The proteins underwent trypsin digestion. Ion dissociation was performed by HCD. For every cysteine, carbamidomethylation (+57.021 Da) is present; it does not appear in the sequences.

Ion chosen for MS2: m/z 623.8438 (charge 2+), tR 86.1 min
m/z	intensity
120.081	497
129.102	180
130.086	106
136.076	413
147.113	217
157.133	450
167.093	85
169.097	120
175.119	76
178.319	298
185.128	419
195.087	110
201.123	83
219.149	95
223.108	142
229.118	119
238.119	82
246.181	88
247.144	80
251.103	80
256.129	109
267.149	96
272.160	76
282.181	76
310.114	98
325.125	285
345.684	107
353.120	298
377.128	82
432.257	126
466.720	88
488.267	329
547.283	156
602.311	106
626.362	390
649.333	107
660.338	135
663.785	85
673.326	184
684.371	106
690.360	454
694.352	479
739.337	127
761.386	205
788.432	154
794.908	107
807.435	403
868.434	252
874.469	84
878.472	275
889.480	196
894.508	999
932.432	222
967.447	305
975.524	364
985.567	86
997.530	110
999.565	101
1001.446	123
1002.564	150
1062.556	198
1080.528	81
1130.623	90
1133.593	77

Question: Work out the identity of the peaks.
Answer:
y1 175.119
y4 432.257
y5 547.283
y6 694.352
y7 807.435
y8 878.472
y9 975.524
y9^2 488.267
y10 1062.556
y11 1133.593
b2 185.128
b3 272.160
a2 157.133
internal ASP-H2O 238.119
internal ASP 256.129
internal PAL 282.181
immonium F 120.081

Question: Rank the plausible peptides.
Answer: LASPALFDVASR
Probability: 99%
Alternative assignments: nothing close

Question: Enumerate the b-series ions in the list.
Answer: b2 and b3.